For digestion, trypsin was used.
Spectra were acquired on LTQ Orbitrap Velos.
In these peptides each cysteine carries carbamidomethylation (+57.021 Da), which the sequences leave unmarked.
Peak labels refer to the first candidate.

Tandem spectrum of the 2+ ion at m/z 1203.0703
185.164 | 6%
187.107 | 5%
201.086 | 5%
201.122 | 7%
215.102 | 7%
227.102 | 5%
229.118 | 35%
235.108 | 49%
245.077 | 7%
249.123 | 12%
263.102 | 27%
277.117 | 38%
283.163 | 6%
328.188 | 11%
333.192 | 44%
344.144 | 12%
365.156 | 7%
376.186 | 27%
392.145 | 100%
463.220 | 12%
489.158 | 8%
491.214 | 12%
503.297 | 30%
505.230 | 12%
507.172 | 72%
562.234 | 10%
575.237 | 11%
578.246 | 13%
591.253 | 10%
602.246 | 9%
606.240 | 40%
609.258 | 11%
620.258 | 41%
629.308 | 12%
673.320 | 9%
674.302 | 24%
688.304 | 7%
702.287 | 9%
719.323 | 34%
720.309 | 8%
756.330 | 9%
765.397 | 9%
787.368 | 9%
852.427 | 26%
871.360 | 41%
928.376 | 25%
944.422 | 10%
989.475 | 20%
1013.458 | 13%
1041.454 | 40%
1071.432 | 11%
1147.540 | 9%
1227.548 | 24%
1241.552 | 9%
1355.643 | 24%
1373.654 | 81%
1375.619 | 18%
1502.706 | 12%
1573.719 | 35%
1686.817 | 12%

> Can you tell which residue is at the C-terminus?
K = lysine.

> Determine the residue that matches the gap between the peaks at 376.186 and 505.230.
The observed gap, 129.044, agrees with the residue mass of glutamate (E), 129.043.

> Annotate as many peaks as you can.
392.145 is int(DFE), 1373.654 is y12, 507.172 is int(DFED), 333.192 is y2, 620.258 is b5, 229.118 is b2, 1573.719 is y14, 719.323 is b6, 503.297 is y4, 376.186 is b3, 852.427 is y7, 1355.643 is y12-H2O, 989.475 is y8, 491.214 is int(FEDV), 1686.817 is y15, 1502.706 is y13, 505.230 is b4, 344.144 is int(EDV), 609.258 is int(PEGTHS), 328.188 is int(DVI), 602.246 is b5-H2O, 1147.540 is y10, 765.397 is y6, 787.368 is y14^2, 201.122 is a2

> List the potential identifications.
IDFEDVIAEPEGTHSFDGIWK (confidence 0.99)

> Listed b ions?
b2, b3, b4, b5 and b6.

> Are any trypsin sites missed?
None present.

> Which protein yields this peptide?
Caveolin-1 (CAV1, Q03135), residues 66 to 86.

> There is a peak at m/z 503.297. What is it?
m/z 503.297 is assigned as y4, that is, the last 4 residues (GIWK), charge 1+.